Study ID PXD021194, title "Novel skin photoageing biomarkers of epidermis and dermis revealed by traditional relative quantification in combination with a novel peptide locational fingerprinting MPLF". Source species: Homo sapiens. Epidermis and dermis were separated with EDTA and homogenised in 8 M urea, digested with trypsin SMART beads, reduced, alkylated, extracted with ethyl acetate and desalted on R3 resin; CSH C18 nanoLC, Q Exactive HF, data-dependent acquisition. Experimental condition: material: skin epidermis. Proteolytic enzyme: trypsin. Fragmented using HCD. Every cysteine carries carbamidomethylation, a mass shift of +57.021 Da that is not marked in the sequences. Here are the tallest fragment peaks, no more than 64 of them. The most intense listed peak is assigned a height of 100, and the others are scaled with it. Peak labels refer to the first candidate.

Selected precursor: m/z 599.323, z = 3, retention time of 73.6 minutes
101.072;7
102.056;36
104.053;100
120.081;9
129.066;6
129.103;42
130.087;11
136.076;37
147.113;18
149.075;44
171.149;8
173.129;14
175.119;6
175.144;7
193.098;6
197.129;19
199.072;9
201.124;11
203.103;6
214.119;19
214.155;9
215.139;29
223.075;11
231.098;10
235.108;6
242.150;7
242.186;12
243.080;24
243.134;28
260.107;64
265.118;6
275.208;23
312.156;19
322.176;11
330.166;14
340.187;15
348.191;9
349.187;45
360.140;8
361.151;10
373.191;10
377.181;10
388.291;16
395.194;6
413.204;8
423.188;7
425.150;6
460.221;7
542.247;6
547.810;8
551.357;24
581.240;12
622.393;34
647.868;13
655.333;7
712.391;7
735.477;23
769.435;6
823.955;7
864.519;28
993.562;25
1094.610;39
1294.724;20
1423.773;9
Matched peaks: 104.053 imm(M), 260.107 b2, 129.103 y1-18, 1094.610 y9, 136.076 imm(Y), 102.056 imm(E), 622.393 y5, 215.139 int. LT, 864.519 y7, 243.134 int. IE, 993.562 y8, 243.080 b2-17, 551.357 y4, 275.208 y2, 735.477 y6, 1294.724 y11, 197.129 int. LT-18, 312.156 int. IES-18, 147.113 y1, 388.291 y3, 330.166 int. IES, 173.129 int. SL-28, 647.868 y11(2+), 242.186 int. LK, 201.124 int. SL, 130.087 y1-17, 231.098 int. TE, 373.191 b3, 1423.773 y12, 214.155 int. QI-28, 348.191 int. LAY, 547.810 y9(2+), 360.140 int. TEE, 101.072 imm(Q), 712.391 y12(2+), 823.955 y14-18(2+), 242.150 int. QI, 203.103 int. TE-28, 235.108 int. AY
Peptide: MQIESLTEELAYLKK
How sure: 0.99
Modified residues: none | Chemical formula: C80H134N18O26S | Protein match: Keratin, type I cytoskeletal 10 (KRT10, P13645) | Location: 271-285 | Order not fixed by the main ion series: M1-Q2, S5-L6